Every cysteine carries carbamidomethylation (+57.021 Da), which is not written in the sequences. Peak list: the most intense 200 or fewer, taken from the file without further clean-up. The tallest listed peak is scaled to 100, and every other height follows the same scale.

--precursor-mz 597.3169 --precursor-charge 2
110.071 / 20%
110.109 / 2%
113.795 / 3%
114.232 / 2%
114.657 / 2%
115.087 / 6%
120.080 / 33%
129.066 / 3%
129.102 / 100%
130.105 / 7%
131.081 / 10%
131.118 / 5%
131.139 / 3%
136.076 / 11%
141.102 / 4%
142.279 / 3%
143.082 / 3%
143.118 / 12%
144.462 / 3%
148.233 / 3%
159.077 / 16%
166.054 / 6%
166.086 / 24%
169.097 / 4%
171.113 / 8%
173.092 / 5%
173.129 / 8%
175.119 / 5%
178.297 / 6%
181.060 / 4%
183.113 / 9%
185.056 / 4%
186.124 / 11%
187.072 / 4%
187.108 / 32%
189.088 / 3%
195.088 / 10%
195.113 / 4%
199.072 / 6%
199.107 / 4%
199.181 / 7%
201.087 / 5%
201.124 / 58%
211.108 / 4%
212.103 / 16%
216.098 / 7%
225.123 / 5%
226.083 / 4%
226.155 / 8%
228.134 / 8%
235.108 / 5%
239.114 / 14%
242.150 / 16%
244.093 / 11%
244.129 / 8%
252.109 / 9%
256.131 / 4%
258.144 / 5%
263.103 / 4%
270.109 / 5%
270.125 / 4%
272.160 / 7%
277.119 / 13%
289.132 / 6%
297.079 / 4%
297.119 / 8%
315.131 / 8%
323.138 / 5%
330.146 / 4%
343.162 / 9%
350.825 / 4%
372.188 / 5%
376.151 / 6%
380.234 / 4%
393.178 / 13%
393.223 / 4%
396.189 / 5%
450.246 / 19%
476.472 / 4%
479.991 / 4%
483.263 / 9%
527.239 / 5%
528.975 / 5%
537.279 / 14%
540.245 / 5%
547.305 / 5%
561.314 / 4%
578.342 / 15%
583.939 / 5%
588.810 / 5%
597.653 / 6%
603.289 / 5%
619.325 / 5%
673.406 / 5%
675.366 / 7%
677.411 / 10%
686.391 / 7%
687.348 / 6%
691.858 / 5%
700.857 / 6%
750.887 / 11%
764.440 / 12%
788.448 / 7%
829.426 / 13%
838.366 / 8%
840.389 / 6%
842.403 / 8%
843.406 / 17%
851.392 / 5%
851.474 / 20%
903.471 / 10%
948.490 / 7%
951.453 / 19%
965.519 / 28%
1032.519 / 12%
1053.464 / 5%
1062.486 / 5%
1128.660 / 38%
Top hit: DINSSVKGARF - 0.99
Mods: none; Mass error: -0.7 ppm; Explained intensity: 24%; Backbone bonds with an ion: 8 of 10; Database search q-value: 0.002; Source protein: Propionyl-CoA carboxylase beta chain, mitochondrial (pccb-1, Q20676); Location: 363-373; Taxon: Caenorhabditis elegans; Observed mass: 1192.619 Da
Fragment matches: 201.124 a2, 120.080 imm F, 965.519 y9, 166.086 y1, 851.474 y8, 450.246 y4, 578.342 y5, 764.440 y7, 677.411 y6, 483.263 y9(2+), 343.162 b3, 948.490 y9-NH3, 588.810 p-NH3(2+), 393.223 y3, 561.314 y5-NH3, 211.108 b2-H2O

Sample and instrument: Sample origin: Caenorhabditis elegans. Meiotic nuclei isolated from young adults; anti-HA immunoprecipitation of SYP-4::HA, SDS-PAGE, in-gel trypsin or chymotrypsin digestion; nanoLC C18 (HSS T3) coupled to Orbitrap Fusion Lumos, positive mode, data-dependent MS/MS; Mascot search with phospho (STY). Sample conditions: strain: syp-4::ha(ie29); gfp::cosa-1(meIs8); genotype: HA-tagged SYP-4, GFP-tagged COSA-1; material: meiotic nuclei from germline; time: young adult (48 hours after L1); medium: peptone-enriched nematode growth medium with E. coli OP50; treatment: bait: anti-HA antibody (SYP-4::HA); extract: anti-HA immunoprecipitation, in-gel digestion. Digestion protease: chymotrypsin.